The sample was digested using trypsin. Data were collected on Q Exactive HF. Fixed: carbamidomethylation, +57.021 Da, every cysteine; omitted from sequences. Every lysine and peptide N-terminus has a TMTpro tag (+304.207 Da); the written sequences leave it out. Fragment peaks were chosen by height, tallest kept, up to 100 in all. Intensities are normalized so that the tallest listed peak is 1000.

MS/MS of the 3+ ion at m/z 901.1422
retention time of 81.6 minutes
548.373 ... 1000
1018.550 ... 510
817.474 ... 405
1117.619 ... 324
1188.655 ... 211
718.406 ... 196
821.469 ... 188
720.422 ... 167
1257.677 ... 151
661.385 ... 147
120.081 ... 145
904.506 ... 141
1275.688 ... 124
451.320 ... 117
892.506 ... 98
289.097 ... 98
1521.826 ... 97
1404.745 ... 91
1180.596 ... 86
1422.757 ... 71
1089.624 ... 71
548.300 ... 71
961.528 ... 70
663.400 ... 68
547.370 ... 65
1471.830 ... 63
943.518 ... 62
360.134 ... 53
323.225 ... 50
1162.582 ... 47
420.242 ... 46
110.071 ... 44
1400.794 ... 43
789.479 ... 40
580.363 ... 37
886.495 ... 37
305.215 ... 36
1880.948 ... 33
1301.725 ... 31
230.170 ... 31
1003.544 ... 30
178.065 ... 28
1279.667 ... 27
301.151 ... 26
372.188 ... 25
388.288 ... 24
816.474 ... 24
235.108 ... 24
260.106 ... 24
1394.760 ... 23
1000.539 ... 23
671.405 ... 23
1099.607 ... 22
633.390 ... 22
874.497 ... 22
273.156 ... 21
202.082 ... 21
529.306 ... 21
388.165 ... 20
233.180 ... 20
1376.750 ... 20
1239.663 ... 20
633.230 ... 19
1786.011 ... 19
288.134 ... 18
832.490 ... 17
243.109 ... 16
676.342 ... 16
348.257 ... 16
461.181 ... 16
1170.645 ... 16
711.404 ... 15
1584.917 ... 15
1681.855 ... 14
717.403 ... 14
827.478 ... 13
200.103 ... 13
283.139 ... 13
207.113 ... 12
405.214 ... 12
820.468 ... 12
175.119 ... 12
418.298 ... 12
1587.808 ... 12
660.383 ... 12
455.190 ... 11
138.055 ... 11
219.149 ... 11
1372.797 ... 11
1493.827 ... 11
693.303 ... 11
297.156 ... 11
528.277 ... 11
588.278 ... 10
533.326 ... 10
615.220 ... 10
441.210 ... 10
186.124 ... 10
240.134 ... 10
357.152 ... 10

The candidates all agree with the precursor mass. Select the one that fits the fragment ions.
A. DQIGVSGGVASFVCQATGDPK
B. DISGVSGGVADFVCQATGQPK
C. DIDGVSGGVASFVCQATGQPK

A, sequence DQIGVSGGVASFVCQATGDPK.

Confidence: high
Fragment matches:
548.373	y2+
1018.550	b8+
817.474	b5+
1117.619	b9+
1188.655	b10+
718.406	b4+
821.469	y5+
720.422	y4+
1257.677	b11-H2O+
661.385	b3+
120.081	imm F
904.506	b6+
1275.688	b11+
451.320	y1+
892.506	y6+
289.097	internal-CQ
1521.826	b13+
1404.745	b12-H2O+
1180.596	y8+
1422.757	b12+
1089.624	a9+
548.300	b2+
961.528	b7+
663.400	y3+
943.518	b7-H2O+
360.134	internal-CQA
1162.582	y8-H2O+
420.242	b1+
789.479	a5+
886.495	b6-H2O+
305.215	whole tag
1880.948	b16+
1003.544	y7-NH3+
1279.667	y9+
301.151	internal-QAT
235.108	internal-SF
260.106	internal-VC
1394.760	a12+
1000.539	b8-H2O+
1099.607	b9-H2O+
633.390	a3+
874.497	y6-H2O+
202.082	internal-SGG
388.165	internal-VCQ
461.181	internal-CQAT
1170.645	b10-H2O+
1681.855	b14+
200.103	internal-QA
283.139	internal-QAT-H2O
207.113	internal-SF-CO
405.214	internal-VASF
1493.827	a13+